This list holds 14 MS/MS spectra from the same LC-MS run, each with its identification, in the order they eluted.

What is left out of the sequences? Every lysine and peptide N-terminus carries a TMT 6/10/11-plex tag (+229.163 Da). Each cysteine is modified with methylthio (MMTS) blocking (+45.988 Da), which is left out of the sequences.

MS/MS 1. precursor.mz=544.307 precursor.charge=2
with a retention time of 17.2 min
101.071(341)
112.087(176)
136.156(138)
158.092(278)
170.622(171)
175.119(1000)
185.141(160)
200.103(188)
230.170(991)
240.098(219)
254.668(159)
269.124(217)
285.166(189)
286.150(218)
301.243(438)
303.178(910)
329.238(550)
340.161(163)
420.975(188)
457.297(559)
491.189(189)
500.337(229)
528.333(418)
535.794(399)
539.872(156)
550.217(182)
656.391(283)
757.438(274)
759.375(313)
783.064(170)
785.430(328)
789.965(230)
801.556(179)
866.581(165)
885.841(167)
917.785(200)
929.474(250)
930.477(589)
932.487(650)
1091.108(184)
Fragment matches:
Imm-Q 101.071
Imm-R-NH3 112.087
y1-NH3 158.092
y1 175.119
internal QA 200.103
cleaved tag 230.170
y2-H2O 285.166
y2-NH3 286.150
a1 301.243
y2 303.178
b1 329.238
b2 457.297
a3 500.337
b3 528.333
parent-NH3++ 535.794
b4 656.391
a5 757.438
y6 759.375
b5 785.430
Best hit: VQAQEQR
Chance of being right: 98%
Chemical formula: C42[13C]4H79N14[15N]O15; Intensity explained: 63%; Bond coverage: 6 of 6

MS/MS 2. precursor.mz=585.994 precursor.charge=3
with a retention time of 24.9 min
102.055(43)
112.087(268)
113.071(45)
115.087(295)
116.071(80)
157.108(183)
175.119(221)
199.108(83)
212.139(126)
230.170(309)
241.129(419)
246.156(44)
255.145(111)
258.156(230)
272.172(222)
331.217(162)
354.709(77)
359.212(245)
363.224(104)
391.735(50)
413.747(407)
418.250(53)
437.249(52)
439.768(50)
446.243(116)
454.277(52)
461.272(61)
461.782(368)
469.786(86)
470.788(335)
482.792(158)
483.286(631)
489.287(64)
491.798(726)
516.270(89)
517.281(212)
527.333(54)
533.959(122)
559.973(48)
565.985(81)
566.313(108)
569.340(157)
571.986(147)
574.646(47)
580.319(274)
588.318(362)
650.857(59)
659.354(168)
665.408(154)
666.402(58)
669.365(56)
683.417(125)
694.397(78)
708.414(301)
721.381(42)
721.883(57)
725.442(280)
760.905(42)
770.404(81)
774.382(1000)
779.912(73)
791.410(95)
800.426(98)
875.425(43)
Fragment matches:
Imm-E 102.055
Imm-R-NH3 112.087
y1-H2O 157.108
y1 175.119
internal PT 199.108
cleaved tag 230.170
y2-NH3 255.145
internal TR 258.156
y2 272.172
a1 331.217
y6-NH3++ 354.709
b1 359.212
y6++ 363.224
a2 418.250
b2 446.243
internal RPTV 454.277
y8-H2O++ 482.792
y8-NH3++ 483.286
a3 489.287
y8++ 491.798
b8++ 516.270
b3 517.281
parent-NH3+++ 580.319
b4 588.318
b5 659.354
y6-NH3 708.414
y6 725.442
b6 774.382
b7 875.425
Best hit: ESAAADTRPTVRPR
Chance of being right: 99%
Chemical formula: C70[13C]4H127N24[15N]O24; Intensity explained: 62%; Bond coverage: 10 of 13

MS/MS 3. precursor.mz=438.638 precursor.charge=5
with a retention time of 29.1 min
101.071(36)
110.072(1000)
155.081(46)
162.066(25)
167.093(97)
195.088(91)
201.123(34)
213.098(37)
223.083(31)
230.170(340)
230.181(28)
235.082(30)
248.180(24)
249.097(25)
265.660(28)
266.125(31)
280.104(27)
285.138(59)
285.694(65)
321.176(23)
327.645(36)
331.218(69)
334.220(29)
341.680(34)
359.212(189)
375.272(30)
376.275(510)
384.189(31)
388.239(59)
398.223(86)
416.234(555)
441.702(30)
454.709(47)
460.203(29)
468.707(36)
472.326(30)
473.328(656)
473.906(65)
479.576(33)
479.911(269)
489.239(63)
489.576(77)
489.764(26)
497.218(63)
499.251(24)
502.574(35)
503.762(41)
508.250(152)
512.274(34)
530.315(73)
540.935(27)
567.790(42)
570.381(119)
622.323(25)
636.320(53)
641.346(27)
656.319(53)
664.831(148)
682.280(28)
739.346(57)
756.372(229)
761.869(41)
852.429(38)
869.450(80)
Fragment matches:
Imm-Q 101.071
Imm-H 110.072
internal GP 155.081
internal HG-CO 167.093
internal HG 195.088
cleaved tag 230.170
internal HQ 266.125
y3++ 285.694
a1 331.218
y4++ 334.220
b1 359.212
y1 376.275
a2 388.239
b2-H2O 398.223
b2 416.234
internal HQHG 460.203
y2 473.328
b11+++ 489.239
b11+++ iso1 489.576
b7++ 503.762
b12+++ 508.250
b8++ 567.790
y3 570.381
b9++ 636.320
b4 641.346
b10-NH3++ 656.319
b10++ 664.831
b5-NH3 739.346
b5 756.372
b12++ 761.869
b6-NH3 852.429
b6 869.450
Best hit: EGPQDLHQHGHGPPPK
Chance of being right: 99%
Chemical formula: C91[13C]8H151N27[15N]2O27; Intensity explained: 79%; Bond coverage: 14 of 15

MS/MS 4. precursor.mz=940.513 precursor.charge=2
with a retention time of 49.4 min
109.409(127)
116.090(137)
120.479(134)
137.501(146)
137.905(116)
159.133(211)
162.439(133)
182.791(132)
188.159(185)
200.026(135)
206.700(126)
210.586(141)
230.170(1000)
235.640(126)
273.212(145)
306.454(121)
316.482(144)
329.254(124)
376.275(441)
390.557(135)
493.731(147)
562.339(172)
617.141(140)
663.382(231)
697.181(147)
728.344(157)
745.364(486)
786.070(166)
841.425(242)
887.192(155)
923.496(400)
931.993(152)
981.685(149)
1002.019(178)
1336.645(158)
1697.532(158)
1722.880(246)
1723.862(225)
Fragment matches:
cleaved tag 230.170
y1 376.275
y3 562.339
y4 663.382
b4-NH3 728.344
b4 745.364
b5-NH3 841.425
y6 923.496
parent-NH3++ 931.993
Best hit: DREDLVPYTGEK
Chance of being right: 90%
Chemical formula: C77[13C]8H136N18[15N]2O27; Intensity explained: 43%; Bond coverage: 5 of 11

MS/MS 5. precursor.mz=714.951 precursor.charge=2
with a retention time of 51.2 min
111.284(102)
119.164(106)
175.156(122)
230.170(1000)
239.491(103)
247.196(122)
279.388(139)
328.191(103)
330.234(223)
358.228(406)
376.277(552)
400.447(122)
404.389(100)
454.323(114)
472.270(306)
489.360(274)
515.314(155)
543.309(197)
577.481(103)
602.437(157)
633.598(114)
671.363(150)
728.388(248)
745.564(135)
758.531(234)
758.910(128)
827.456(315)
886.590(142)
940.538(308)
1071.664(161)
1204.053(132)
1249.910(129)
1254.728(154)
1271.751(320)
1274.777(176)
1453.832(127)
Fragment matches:
cleaved tag 230.170
a1 330.234
b1 358.228
y1 376.277
b2 472.270
y2 489.360
a3 515.314
b3 543.309
y3 602.437
b4 671.363
b5 728.388
y5 758.531
b6 827.456
y6 886.590
b7 940.538
y8 1071.664
Best hit: QNAQGVLLK
Chance of being right: 99%
Chemical formula: C58[13C]8H115N15[15N]2O17; Intensity explained: 65%; Bond coverage: 8 of 8

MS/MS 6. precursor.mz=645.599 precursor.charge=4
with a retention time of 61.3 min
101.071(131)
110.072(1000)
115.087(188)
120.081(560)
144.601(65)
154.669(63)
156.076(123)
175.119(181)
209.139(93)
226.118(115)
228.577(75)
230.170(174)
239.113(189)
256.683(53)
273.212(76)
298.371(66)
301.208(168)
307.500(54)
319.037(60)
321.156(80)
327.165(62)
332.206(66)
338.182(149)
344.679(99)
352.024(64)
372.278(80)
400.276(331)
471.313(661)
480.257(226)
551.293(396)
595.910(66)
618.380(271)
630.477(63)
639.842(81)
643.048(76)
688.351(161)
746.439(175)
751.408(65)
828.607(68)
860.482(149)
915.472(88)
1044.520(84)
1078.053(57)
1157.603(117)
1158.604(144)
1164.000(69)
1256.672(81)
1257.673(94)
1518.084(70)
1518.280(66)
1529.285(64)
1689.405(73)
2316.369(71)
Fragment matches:
Imm-Q 101.071
Imm-H 110.072
Imm-F 120.081
y1 175.119
internal PQ 226.118
cleaved tag 230.170
internal TH 239.113
a1 273.212
b1 301.208
y2-NH3 321.156
internal PQT 327.165
y2 338.182
y6++ 344.679
a2 372.278
b2 400.276
b3 471.313
y4 480.257
y5 551.293
b4 618.380
y6 688.351
b5 746.439
b6 860.482
y8 915.472
y9 1044.520
y10 1157.603
y10 iso1 1158.604
y11 1256.672
y11 iso1 1257.673
Best hit: AVAFQNPQTHVIENLHAAAYR
Chance of being right: 99%
Chemical formula: C113[13C]4H180N33[15N]O32; Intensity explained: 76%; Bond coverage: 15 of 20

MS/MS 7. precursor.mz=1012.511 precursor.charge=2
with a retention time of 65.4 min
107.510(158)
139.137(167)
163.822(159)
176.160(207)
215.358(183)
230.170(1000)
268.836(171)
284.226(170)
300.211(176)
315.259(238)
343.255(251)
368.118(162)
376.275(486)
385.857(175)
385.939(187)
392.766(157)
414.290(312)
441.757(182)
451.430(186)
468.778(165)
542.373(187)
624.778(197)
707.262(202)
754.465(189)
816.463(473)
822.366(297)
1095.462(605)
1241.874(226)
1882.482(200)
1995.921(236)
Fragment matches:
cleaved tag 230.170
a1 315.259
b1 343.255
y1 376.275
b2 414.290
y5 816.463
b6 822.366
b9 1095.462
Best hit: LASGCDGSEIPDEVK
Chance of being right: 90%
Chemical formula: C79[13C]8H144N18[15N]2O30S2; Intensity explained: 48%; Bond coverage: 6 of 14

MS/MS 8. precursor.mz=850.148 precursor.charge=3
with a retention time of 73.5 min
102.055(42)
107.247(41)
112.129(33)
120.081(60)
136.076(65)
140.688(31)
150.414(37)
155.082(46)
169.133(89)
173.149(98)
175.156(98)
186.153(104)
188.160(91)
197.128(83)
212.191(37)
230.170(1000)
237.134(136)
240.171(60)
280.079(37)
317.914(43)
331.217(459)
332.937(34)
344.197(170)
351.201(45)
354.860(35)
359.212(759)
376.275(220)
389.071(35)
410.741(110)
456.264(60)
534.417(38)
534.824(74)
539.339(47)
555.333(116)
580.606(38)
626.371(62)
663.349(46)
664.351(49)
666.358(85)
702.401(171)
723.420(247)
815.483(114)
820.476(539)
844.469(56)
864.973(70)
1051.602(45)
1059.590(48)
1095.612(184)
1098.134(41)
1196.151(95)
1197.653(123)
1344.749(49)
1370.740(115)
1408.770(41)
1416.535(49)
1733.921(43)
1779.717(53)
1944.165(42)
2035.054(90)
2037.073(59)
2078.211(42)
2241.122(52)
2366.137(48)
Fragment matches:
Imm-E 102.055
Imm-F 120.081
Imm-Y 136.076
internal PG 155.082
internal PV-CO 169.133
internal PV 197.128
cleaved tag 230.170
a1 331.217
internal PVF 344.197
b1 359.212
y1 376.275
y5++ 410.741
b2 456.264
b7++ 534.824
y2 539.339
b3 555.333
y3 626.371
b4 702.401
y4 723.420
b5 815.483
y5 820.476
parent-NH3+++ 844.469
b13++ 864.973
y17++ 1095.612
Best hit: EPVFIPRPGITYEPPSYK
Chance of being right: 99%
Chemical formula: C116[13C]8H188N24[15N]2O31; Intensity explained: 68%; Bond coverage: 11 of 17

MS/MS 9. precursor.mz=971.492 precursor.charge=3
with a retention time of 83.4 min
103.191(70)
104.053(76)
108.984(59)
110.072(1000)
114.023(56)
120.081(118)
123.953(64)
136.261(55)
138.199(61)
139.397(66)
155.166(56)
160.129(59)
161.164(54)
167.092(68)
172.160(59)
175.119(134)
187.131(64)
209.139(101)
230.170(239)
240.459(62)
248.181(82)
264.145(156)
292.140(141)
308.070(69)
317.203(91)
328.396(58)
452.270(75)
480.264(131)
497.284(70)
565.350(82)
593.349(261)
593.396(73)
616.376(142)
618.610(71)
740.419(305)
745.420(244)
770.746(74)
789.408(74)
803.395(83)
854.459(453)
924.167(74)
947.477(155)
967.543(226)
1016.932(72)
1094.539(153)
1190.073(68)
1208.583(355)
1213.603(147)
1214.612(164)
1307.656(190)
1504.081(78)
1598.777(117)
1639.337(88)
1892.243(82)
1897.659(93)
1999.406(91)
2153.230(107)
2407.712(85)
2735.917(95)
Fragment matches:
Imm-M 104.053
Imm-H 110.072
Imm-F 120.081
y1 175.119
cleaved tag 230.170
internal PGH 292.140
b1 317.203
a2 452.270
b2 480.264
a3 565.350
b3 593.349
y6 616.376
b4 740.419
y7 745.420
b12++ 803.395
b5 854.459
y9 947.477
b6 967.543
y10 1094.539
b19-NH3++ 1190.073
y11 1208.583
b8 1213.603
b8 iso1 1214.612
y12 1307.656
y15 1598.777
Best hit: SYLFNIMDTPGHVNFSDEVTAGLR
Chance of being right: 99%
Chemical formula: C127[13C]4H199N32[15N]O40S; Intensity explained: 67%; Bond coverage: 15 of 23

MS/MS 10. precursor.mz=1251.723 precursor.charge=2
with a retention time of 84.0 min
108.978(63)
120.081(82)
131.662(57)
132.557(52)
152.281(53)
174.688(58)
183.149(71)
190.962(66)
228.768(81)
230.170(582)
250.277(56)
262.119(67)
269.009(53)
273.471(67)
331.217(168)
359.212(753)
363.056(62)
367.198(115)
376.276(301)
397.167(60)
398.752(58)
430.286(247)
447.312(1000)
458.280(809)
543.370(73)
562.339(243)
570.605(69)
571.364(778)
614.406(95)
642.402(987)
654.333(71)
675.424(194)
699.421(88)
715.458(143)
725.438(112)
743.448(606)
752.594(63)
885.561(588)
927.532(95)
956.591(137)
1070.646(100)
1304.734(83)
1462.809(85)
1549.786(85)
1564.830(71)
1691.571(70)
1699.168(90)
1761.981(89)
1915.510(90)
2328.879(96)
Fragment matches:
Imm-F 120.081
cleaved tag 230.170
internal FN 262.119
a1 331.217
b1 359.212
y1 376.276
a2 430.286
y2 447.312
b2 458.280
a3 543.370
y3 562.339
b3 571.364
a4 614.406
b4 642.402
y4 675.424
a5 715.458
b5-H2O 725.438
b5 743.448
y6 885.561
b7 927.532
y7 956.591
y8 1070.646
y10 1304.734
y12 1462.809
Best hit: EVLATPSLSASFNAPLLDAK
Chance of being right: 90%
Chemical formula: C108[13C]8H190N24[15N]2O34; Intensity explained: 82%; Bond coverage: 15 of 19

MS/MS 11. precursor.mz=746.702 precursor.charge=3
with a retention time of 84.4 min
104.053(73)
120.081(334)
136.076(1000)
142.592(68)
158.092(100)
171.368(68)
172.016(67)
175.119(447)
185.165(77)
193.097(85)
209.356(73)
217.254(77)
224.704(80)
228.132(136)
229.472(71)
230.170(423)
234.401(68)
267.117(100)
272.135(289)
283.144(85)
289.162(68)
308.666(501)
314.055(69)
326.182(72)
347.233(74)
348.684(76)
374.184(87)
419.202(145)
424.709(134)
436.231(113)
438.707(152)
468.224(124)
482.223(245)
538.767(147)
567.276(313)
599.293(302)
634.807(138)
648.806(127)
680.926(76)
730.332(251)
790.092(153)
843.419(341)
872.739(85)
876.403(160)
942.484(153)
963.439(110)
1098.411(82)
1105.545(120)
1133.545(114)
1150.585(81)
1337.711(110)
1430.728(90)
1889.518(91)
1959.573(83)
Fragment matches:
Imm-M 104.053
Imm-F 120.081
Imm-Y 136.076
y1-NH3 158.092
y1 175.119
cleaved tag 230.170
y2-NH3 272.135
y2 289.162
b3++ 308.666
b4++ 374.184
y3-NH3 419.202
y3 436.231
b5++ 438.707
b6++ 482.223
b7++ 538.767
b8++ 567.276
y4 599.293
b9++ 648.806
y5 730.332
y6 843.419
b5 876.403
y7 942.484
b6 963.439
y8 1105.545
b8 1133.545
Best hit: RDDMESLGYVLMYFNR
Chance of being right: 99%
Chemical formula: C96[13C]4H153N24[15N]O29S2; Intensity explained: 70%; Bond coverage: 13 of 15

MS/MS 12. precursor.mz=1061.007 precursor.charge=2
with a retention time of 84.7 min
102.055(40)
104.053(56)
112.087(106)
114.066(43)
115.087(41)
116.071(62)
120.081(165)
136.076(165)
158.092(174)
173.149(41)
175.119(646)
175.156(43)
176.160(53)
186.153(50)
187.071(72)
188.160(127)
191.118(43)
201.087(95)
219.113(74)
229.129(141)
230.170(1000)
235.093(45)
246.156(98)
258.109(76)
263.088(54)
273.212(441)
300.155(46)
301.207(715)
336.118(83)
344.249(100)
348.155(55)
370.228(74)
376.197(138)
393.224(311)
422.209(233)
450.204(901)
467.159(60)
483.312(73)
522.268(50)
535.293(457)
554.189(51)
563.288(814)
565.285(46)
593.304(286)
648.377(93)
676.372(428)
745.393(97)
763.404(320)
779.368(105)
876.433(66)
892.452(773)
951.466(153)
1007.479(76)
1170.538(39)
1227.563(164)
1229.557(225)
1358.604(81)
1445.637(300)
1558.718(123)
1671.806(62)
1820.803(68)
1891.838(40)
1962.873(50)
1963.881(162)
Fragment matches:
Imm-E 102.055
Imm-M 104.053
Imm-R-NH3 112.087
Imm-F 120.081
Imm-Y 136.076
y1-NH3 158.092
y1 175.119
internal GE 187.071
internal FA-CO 191.118
internal EA 201.087
internal FA 219.113
y2-NH3 229.129
cleaved tag 230.170
internal CL-CO 235.093
y2 246.156
internal GEA 258.109
internal CL 263.088
a1 273.212
internal LGE 300.155
b1 301.207
internal GYD 336.118
internal AEF 348.155
y3-NH3 376.197
y3 393.224
a2 422.209
b2 450.204
internal MGYD 467.159
y4 522.268
a3 535.293
b3 563.288
y5 593.304
a4 648.377
b4 676.372
b5-H2O 745.393
b5 763.404
y7 779.368
b6-H2O 876.433
y8 892.452
b7 951.466
y9 1007.479
y10 1170.538
y11 1227.563
b9 1229.557
y12 1358.604
y13 1445.637
y14 1558.718
y15 1671.806
y16 1820.803
Best hit: ACLISMGYDLGEAEFAR
Chance of being right: 99%
Chemical formula: C89[13C]4H146N21[15N]O28S3; Intensity explained: 91%; Bond coverage: 15 of 16

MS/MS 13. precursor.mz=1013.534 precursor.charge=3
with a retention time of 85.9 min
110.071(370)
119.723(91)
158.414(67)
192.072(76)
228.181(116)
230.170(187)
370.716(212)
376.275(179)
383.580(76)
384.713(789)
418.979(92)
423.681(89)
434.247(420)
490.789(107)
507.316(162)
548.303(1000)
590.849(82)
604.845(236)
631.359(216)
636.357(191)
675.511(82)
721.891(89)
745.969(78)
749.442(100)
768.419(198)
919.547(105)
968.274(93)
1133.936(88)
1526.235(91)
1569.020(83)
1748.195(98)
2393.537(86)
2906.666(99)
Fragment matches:
Imm-H 110.071
cleaved tag 230.170
y1 376.275
b6++ 384.713
b7++ 434.247
b8++ 490.789
y2 507.316
b9++ 548.303
b10++ 604.845
b5 631.359
y3 636.357
b12++ 721.891
y4 749.442
b6 768.419
y6 919.547
Best hit: AATTGHVIDIYACALDQTGLLEMK
Chance of being right: 99%
Chemical formula: C127[13C]8H222N30[15N]2O40S3; Intensity explained: 72%; Bond coverage: 12 of 23

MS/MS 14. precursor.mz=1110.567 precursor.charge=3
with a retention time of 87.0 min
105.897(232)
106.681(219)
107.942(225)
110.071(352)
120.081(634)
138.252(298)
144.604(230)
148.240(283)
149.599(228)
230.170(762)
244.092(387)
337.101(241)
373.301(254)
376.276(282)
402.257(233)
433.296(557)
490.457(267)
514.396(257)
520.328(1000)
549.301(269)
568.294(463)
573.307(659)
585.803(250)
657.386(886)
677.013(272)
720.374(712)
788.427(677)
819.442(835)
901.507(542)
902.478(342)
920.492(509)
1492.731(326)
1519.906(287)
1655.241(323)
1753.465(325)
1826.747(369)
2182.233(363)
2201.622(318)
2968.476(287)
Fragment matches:
Imm-H 110.071
Imm-F 120.081
cleaved tag 230.170
internal DQ 244.092
y1 376.276
y2 433.296
y3 520.328
b3 573.307
y4 657.386
b4 720.374
y5 788.427
b5 819.442
y6 901.507
b6-H2O 902.478
b6 920.492
Best hit: VDEFVTNTLSFDQINEAFELMHSGK
Chance of being right: 90%
Chemical formula: C143[13C]8H231N33[15N]2O47S; Intensity explained: 57%; Bond coverage: 10 of 24

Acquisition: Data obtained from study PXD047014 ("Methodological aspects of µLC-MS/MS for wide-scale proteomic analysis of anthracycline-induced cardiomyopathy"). Origin (species): Oryctolagus cuniculus. Sample conditions: strain: New Zealand White; material: left ventricular myocardium; tmt channels: daunorubicin-treated and saline control, 3 animals each. Proteolysis was carried out with trypsin. Instrument: Q Exactive (fragmentation by HCD).